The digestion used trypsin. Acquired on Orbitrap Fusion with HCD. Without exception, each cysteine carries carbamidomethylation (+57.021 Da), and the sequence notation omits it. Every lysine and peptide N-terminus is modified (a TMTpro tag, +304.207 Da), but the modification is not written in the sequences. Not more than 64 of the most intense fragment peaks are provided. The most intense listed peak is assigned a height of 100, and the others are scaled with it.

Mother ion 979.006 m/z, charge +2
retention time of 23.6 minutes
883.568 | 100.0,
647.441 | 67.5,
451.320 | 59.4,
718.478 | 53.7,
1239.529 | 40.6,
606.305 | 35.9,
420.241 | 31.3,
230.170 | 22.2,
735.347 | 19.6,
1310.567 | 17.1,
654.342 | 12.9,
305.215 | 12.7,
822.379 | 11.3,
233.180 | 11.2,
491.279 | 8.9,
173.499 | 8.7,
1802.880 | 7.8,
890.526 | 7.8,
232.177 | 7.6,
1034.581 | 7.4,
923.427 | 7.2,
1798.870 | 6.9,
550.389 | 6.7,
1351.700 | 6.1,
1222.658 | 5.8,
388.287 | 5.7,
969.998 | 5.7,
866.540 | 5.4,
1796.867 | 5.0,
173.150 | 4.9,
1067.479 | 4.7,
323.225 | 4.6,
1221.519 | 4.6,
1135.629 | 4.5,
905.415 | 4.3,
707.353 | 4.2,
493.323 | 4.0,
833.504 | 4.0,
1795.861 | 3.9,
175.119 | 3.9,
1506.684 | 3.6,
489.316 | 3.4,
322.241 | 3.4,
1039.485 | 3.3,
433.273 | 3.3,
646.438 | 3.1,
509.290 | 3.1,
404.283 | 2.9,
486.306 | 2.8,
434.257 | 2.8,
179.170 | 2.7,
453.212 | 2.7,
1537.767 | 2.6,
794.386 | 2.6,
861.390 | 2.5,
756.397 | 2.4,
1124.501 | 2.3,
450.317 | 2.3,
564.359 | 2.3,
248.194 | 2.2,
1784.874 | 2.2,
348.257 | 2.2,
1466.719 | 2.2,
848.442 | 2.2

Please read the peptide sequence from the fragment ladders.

The precursor's neutral mass is 1955.997 Da, given m/z 979.006 and charge 2+.

Here is the y series, read from the C-terminus and starting from water plus a proton (19.018):
y1 451.320: +432.302 = K(+304.21)
y2 550.389: +99.069 = V
y3 647.441: +97.052 = P
y4 718.478: +71.037 = A
y5 833.504: +115.026 = D
y6 890.526: +57.022 = G
y8 1034.581: +144.055 = a mass that would fit G + S
y9 1135.629: +101.048 = T
y10 1222.658: +87.029 = S
y11 1351.700: +129.042 = E
y12 1466.719: +115.019 = D
y13 1537.767: +71.048 = A
Remainder from the last y ion to MH+: 419.24 = D with the terminal +304.21

b series, reading in from the N-terminus, initial value a proton (1.007):
b1 420.241: +419.234 = D with the terminal +304.21
b2 491.279: +71.038 = A
b3 606.305: +115.026 = D
b4 735.347: +129.042 = E
b5 822.379: +87.032 = S
b6 923.427: +101.048 = T
b8 1067.479: +144.052 = a mass that would fit G + S
b9 1124.501: +57.022 = G
b10 1239.529: +115.028 = D
b11 1310.567: +71.038 = A
b13 1506.684: +196.117 = a mass that would fit P + V
The whole peptide (MH+ - H2O) lies 432.31 above the last b ion, matching K(+304.21)

So far the sequence reads DADEST[144.052 Da]GDAPVK, with masses in place of the unread parts.

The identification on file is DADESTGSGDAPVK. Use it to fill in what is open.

144.052 Da is GS, whose residues add up to 144.053.
Whole peptide: calculated 1955.993 Da, measured 1955.997.

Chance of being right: 99%
Annotation:
m/z 451.320: y1
m/z 550.389: y2
m/z 647.441: y3
m/z 718.478: y4
m/z 833.504: y5
m/z 890.526: y6
m/z 1034.581: y8
m/z 1135.629: y9
m/z 1222.658: y10
m/z 1351.700: y11
m/z 1466.719: y12
m/z 1537.767: y13
m/z 420.241: b1
m/z 491.279: b2
m/z 606.305: b3
m/z 735.347: b4
m/z 822.379: b5
m/z 923.427: b6
m/z 1067.479: b8
m/z 1124.501: b9
m/z 1239.529: b10
m/z 1310.567: b11
m/z 1506.684: b13
m/z 905.415: b6-H2O
m/z 1221.519: b10-H2O
m/z 707.353: a4
m/z 794.386: a5
m/z 1039.485: a8
m/z 969.998: parent-H2O^2
m/z 305.215: intact tag